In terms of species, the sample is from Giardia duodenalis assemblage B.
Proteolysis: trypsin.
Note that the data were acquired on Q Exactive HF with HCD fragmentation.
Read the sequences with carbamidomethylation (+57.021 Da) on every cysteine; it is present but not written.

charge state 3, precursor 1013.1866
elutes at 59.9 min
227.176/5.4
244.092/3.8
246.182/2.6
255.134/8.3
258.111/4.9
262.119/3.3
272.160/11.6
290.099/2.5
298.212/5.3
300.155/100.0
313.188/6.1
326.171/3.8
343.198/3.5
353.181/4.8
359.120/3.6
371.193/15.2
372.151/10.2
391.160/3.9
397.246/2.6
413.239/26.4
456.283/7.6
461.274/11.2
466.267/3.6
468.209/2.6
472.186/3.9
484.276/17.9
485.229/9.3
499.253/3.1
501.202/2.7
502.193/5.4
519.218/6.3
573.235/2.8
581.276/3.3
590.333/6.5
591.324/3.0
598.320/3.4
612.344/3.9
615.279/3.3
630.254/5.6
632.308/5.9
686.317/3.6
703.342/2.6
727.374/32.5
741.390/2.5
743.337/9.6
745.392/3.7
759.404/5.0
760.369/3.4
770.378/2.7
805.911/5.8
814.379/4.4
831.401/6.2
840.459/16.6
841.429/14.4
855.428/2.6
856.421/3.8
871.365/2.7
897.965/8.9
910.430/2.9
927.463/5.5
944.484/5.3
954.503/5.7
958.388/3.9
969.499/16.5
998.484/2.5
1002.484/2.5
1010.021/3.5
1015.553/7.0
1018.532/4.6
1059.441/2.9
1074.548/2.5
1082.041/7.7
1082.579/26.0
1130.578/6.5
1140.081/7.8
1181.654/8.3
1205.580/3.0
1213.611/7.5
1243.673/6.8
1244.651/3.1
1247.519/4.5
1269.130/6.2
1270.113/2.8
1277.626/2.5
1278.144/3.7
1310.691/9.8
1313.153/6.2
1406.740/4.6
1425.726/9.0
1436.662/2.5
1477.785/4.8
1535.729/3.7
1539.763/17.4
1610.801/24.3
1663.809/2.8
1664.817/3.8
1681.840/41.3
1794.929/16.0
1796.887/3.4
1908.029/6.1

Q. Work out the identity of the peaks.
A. 227.176 LL internal, 244.092 NE internal, 246.182 y2, 262.119 FN internal, 272.160 a3, 298.212 ALL internal, 300.155 b3, 313.188 LAQ internal, 353.181 EQL-H2O internal, 359.120 NDE internal, 371.193 EQL internal, 372.151 NEQ internal, 391.160 FNE internal, 413.239 b4, 456.283 a5, 461.274 y4, 466.267 b5-H2O, 484.276 b5, 519.218 QFNE internal, 591.324 y10²⁺, 612.344 b6, 727.374 y6, 741.390 b7-H2O, 759.404 b7, 770.378 y13²⁺, 805.911 y14²⁺, 840.459 y7, 841.429 y15²⁺, 855.428 b8-H2O, 856.421 b8-NH3, 897.965 y16²⁺, 954.503 y17²⁺, 969.499 y8, 1002.484 b9, 1010.021 y18-NH3²⁺, 1018.532 y18²⁺, 1074.548 y19-NH3²⁺, 1082.579 y9, 1140.081 y20²⁺, 1181.654 y10, 1213.611 y21²⁺, 1269.130 y22-NH3²⁺, 1277.626 y22²⁺, 1310.691 y11, 1313.153 y23²⁺, 1425.726 y12, 1539.763 y13, 1610.801 y14, 1663.809 y15-H2O, 1664.817 y15-NH3, 1681.840 y15, 1794.929 y16, 1908.029 y17

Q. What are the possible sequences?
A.
1) DALLAQFNEQLIAANDEVLEIHESQVK: 99%

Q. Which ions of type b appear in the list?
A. b3, b4, b5, b6, b7 and b9.

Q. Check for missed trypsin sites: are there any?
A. None present.

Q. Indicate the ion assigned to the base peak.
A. m/z: 300.155 | Ion: b3 | Description: the first 3 residues (DAL), charge 1+

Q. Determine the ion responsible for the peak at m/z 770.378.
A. That peak, m/z 770.378, is y13²⁺: the last 13 residues (NDEVLEIHESQVK), charge 2+.